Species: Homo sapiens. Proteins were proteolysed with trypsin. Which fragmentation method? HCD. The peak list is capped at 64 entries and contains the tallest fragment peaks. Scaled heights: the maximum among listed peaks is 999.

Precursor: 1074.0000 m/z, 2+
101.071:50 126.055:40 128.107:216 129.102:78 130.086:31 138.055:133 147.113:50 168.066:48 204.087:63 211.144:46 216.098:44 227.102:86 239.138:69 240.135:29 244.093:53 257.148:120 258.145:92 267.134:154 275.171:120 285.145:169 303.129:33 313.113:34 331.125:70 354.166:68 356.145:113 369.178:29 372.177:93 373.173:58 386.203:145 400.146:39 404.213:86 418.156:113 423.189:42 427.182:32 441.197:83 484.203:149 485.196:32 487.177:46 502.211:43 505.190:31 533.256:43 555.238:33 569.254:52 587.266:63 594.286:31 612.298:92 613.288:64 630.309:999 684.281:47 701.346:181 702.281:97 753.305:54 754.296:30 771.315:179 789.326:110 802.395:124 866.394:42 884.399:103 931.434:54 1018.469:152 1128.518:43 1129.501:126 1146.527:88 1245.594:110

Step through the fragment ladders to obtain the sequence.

The 2+ precursor ion, m/z 1074.0000, has neutral mass 2145.985 Da.

Stepping through the y ions from the C-terminus, beginning from water plus a proton (19.018):
y1 147.113: +128.095 = K
y2 275.171: +128.058 = Q
y3 404.213: +129.042 = E
y4 533.256: +129.043 = E
y5 630.309: +97.053 = P
y6 701.346: +71.037 = A
y7 802.395: +101.049 = T
y8 931.434: +129.039 = E
y9 1018.469: +87.035 = S
y10 1146.527: +128.058 = Q
y11 1245.594: +99.067 = V
Difference between MH+ and the last y ion: 901.40 = an open gap

The b series goes from the N-terminus, and its starting value is a proton (1.007):
b2 285.145: +284.138 = perhaps F + H (order unknown)
b3 372.177: +87.032 = S
b5 587.266: +215.089 = perhaps N + T, or Q + S (order unknown)
b7 789.326: +202.060 = perhaps A + M, or D + S (order unknown)

From b 789.326, y 1245.594 and the neutral mass: 113.08 = L/I

Partial sequence: <gap 284.138>S<gap 215.089><gap 202.060>LVQSETAPEEQK. L = Leu or Ile.

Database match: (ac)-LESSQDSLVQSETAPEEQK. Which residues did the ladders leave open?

284.138 Da is (ac)-LE, whose residues add up to 284.137.
215.089 Da is SQ, whose residues add up to 215.091.
202.060 Da is DS, whose residues add up to 202.059.
Calculated mass 2145.991 Da; observed 2145.985 Da.

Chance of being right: 99%
Annotated peaks: y5 = 630.309 | a1 = 128.107 | y6 = 701.346 | b7-H2O = 771.315 | b2 = 285.145 | b2-H2O = 267.134 | y9 = 1018.469 | PEEQ internal = 484.203 | y3-H2O = 386.203 | y10-NH3 = 1129.501 | y7 = 802.395 | a2 = 257.148 | y2 = 275.171 | PEE internal = 356.145 | SSQD internal = 418.156 | b7 = 789.326 | y11 = 1245.594 | b8-H2O = 884.399 | b3 = 372.177 | y2-NH3 = 258.145 | y5-H2O = 612.298 | y10 = 1146.527 | y3 = 404.213 | PE internal = 227.102 | b4-H2O = 441.197 | y1-H2O = 129.102 | SQD internal = 331.125 | b3-H2O = 354.166 | y5-NH3 = 613.288 | b5 = 587.266 | y8 = 931.434 | QD internal = 244.093 | b5-H2O = 569.254 | imm Q = 101.071 | y1 = 147.113 | b6-H2O = 684.281 | SQ internal = 216.098 | y10-H2O = 1128.518 | y4 = 533.256 | SQD-H2O internal = 313.113 | SSQ internal = 303.129 | APEE internal = 427.182 | y1-NH3 = 130.086